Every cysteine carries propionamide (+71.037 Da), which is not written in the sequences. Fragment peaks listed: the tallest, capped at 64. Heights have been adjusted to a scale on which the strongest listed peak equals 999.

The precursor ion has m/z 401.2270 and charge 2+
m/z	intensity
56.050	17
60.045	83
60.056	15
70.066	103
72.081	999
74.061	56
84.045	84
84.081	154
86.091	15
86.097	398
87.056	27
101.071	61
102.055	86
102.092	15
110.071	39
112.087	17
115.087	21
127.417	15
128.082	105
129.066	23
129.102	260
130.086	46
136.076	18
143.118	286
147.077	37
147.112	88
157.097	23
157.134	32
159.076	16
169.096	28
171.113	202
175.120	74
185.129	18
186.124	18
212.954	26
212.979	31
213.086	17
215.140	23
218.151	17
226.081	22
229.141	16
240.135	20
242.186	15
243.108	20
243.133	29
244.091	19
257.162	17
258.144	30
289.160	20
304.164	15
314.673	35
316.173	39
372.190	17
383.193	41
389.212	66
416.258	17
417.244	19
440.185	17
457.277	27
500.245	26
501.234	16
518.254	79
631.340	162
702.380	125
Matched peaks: imm V 72.081, imm E-H2O 84.045, imm K-NH3 84.081, imm L/I 86.097, imm N 87.056, imm Q 101.071, imm E 102.055, y(1)-H2O 129.102, y(1)-NH3 130.086, a(2) 143.118, y(1) 147.112, int. AL-CO 157.134, b(2) 171.113, int. AL 185.129, int. LE-CO 215.140, int. EN-H2O 226.081, int. NQ 243.108, int. LE 243.133, int. EN 244.091, y(2)-H2O 257.162, y(2)-NH3 258.144, y(5)++ 316.173, y(3)-NH3 372.190, y(3) 389.212, y(4)-H2O 500.245, y(4)-NH3 501.234, y(4) 518.254, y(5) 631.340, y(6) 702.380
Candidate: VALENQK
Estimated probability: 0.98
PTMs: none
Molecular formula: C34H60N10O12
Precursor mass error: +0.3 ppm
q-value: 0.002
Protein's organism: Bos taurus
Neutral mass: 800.439 Da

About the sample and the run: The sample material stems from Bos taurus. Sample conditions: strain: German Holstein; material: kidney cortex and medulla; medium: total mixed ration, 15% crude protein. The enzyme used for digestion was trypsin. The experiment used Q Exactive HF as its mass spectrometer.